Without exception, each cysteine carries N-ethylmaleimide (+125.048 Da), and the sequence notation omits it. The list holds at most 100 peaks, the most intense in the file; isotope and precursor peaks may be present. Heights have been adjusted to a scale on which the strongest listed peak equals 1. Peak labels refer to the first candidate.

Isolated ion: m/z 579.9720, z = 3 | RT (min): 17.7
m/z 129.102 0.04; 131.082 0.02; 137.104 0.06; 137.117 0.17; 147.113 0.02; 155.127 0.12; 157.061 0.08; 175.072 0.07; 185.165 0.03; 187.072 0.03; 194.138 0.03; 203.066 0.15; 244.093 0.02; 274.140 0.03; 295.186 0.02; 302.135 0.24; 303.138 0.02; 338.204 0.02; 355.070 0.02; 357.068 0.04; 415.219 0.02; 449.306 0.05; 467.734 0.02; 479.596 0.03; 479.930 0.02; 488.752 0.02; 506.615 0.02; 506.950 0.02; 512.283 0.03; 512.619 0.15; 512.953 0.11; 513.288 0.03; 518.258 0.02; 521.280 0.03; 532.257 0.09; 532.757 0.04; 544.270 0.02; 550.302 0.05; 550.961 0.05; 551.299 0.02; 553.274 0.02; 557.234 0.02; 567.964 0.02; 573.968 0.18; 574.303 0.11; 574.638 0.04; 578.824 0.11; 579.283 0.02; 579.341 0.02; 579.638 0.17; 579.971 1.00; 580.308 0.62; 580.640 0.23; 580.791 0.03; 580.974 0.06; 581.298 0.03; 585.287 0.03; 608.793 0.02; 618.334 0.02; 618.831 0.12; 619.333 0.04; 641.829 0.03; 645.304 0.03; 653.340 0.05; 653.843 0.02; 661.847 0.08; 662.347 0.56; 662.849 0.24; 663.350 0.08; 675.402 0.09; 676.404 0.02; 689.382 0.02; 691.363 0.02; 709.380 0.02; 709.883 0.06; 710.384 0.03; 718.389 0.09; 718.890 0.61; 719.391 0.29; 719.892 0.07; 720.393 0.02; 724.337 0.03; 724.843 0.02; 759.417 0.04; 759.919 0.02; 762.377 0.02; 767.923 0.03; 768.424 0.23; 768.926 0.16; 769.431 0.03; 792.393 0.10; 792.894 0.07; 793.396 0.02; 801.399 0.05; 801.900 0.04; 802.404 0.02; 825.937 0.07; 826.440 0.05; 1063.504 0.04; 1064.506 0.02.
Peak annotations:
155.13	y1 +K[+8.0142]
449.31	y4 +TGK[+8.0142]
675.40	y6 +PE
338.20	y6 2+
550.30	y9 2+ +R[+10.0083]EE
618.83	y10 2+ +H
662.35	y11 2+ +S
718.89	y12 2+ +L
479.60	y12 3+
768.42	y13 2+ +V
512.62	y13 3+
825.94	y14 2+ +D
550.96	y14 3+
203.07	b2 +SD
302.14	b3 +V
415.22	b4 +L
467.73	b8 2+
1063.50	b9 +E
532.26	b9 2+
645.30	b11 2+ +PE
724.34	b13 2+ +TG
792.39	b14 2+ +K[+8.0142]
137.12	y1-H2O
653.34	y11-H2O 2+
709.88	y12-H2O 2+
759.42	y13-H2O 2+
175.07	a2
274.14	a3
573.97	precursor-H2O 3+
579.97	precursor 3+
194.14	int(GK[+8.0142])
295.19	int(TGK[+8.0142])
521.28	int(PETGK[+8.0142])
303.14	b3 M+1
479.93	y12 3+ M+1
512.95	y13 3+ M+1
513.29	y13 3+ M+2
532.76	b9 2+ M+1
551.30	y14 3+ M+1
574.30	precursor-H2O 3+ M+1
574.64	precursor-H2O 3+ M+2
580.31	precursor 3+ M+1
580.64	precursor 3+ M+2
580.97	precursor 3+ M+3
619.33	y10 2+ M+1
653.84	y11-H2O 2+ M+1
662.85	y11 2+ M+1
663.35	y11 2+ M+2
676.40	y6 M+1
710.38	y12-H2O 2+ M+1
719.39	y12 2+ M+1
719.89	y12 2+ M+2
720.39	y12 2+ M+3
724.84	b13 2+ M+1
759.92	y13-H2O 2+ M+1
768.93	y13 2+ M+1
769.43	y13 2+ M+2
792.89	b14 2+ M+1
793.40	b14 2+ M+2
826.44	y14 2+ M+1
1064.51	b9 M+1
Best match: SDVLSHR[+10.0083]EEPETGK[+8.0142]K[+8.0142]
Confidence: very high
Modified residues: a heavy SILAC label on R7, a heavy SILAC label on K14 and a heavy SILAC label on K15 | Calculated mass: 1736.8903 Da | Precursor mass error: +2.2 ppm | Matched intensity: 83% | Cleavages seen: 11 of 14 | From protein: LD17611p (U3-55K, Q8MSW9) | Taxon: Drosophila melanogaster

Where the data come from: The biological material was derived from Drosophila melanogaster. Recorded for this sample: strain: S2R+; material: cells; silac mix: Hakai knockdown (heavy) vs lacZ control knockdown (light), forward. Proteolysis was carried out with trypsin. The instrument was Q Exactive Plus, and the fragmentation method was HCD.